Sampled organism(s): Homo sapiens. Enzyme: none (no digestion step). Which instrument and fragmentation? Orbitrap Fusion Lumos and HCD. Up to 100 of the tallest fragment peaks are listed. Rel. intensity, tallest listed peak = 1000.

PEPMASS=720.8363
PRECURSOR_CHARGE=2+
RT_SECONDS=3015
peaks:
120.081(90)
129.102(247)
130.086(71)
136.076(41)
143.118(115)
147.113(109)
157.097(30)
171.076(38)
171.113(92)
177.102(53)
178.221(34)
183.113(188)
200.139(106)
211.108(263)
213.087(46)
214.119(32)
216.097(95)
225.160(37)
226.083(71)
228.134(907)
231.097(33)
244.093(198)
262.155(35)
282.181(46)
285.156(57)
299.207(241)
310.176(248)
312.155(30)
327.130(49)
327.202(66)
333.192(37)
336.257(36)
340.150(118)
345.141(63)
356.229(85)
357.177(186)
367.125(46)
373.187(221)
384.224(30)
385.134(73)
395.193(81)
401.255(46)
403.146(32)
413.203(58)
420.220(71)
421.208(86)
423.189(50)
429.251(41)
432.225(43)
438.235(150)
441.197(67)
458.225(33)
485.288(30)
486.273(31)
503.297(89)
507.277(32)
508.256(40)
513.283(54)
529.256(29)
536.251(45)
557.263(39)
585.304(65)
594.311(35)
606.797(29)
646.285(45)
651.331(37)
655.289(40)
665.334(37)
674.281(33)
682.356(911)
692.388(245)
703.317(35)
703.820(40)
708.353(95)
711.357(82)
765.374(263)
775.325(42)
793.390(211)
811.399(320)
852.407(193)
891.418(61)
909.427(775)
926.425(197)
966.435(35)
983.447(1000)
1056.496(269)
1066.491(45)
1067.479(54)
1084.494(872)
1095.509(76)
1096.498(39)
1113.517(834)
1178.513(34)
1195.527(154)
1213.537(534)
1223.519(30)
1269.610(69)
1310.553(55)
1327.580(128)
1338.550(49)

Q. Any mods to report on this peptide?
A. The answer is no.

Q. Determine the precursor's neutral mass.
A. 1439.658 Da, obtained as 2 × (m/z − 1.00728).

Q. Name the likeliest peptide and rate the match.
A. LNETGDEPFQYK
How sure: 99%
Also possible: n/a

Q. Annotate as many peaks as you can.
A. 120.081 imm F | 129.102 y1-H2O | 130.086 y1-NH3 | 136.076 imm Y | 147.113 y1 | 200.139 a2 | 211.108 b2-NH3 | 213.087 int. ET-H2O | 216.097 int. NE-CO | 226.083 int. NE-H2O | 228.134 b2 | 231.097 int. ET | 244.093 int. NE | 310.176 y2 | 327.130 int. NET-H2O | 340.150 b3-NH3 | 345.141 int. NET | 357.177 b3 | 373.187 int. PFQ | 403.146 int. ETGD | 421.208 y3-NH3 | 438.235 y3 | 441.197 b4-NH3 | 458.225 b4 | 536.251 int. PFQY | 585.304 y4 | 655.289 y11-H2O^2 | 665.334 y5-NH3 | 682.356 y5 | 793.390 y6-H2O | 811.399 y6 | 926.425 y7 | 983.447 y8 | 1066.491 y9-H2O | 1084.494 y9 | 1195.527 y10-H2O | 1213.537 y10 | 1310.553 y11-NH3 | 1327.580 y11

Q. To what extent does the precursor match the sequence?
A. Theory gives m/z 720.8357; the error is then +0.8 ppm.

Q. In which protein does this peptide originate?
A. Glutamine synthetase (GLUL, P15104), residues 361 to 372.